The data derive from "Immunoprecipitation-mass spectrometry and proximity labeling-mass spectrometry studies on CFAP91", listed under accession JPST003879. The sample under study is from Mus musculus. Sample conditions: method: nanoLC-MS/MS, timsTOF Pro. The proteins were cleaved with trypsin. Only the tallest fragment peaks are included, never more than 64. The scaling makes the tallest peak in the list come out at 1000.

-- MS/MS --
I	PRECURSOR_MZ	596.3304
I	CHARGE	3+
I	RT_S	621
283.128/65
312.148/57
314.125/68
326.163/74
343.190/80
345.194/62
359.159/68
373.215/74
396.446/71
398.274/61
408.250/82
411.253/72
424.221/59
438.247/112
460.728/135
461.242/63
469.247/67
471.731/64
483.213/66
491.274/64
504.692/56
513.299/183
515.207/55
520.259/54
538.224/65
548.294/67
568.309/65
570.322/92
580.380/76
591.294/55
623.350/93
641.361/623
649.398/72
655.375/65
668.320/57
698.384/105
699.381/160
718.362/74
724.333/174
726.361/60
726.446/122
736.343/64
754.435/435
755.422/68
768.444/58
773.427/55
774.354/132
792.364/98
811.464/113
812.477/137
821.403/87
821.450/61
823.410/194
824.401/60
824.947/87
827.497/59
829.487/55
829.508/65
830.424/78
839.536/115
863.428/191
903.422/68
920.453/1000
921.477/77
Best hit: DKVGLQILPVDGNPH(cam)K [35%]
Ions assigned:
b(3)-17: 326.163
b(3): 343.190
int KVGL: 398.274
y(3): 438.247
y(8)(2+): 460.728
int PVDGN: 483.213
b(5): 513.299
b(6)-18: 623.350
b(6): 641.361
y(6): 724.333
a(7): 726.446
b(7): 754.435
y(7): 823.410
y(8)-17: 903.422
y(8): 920.453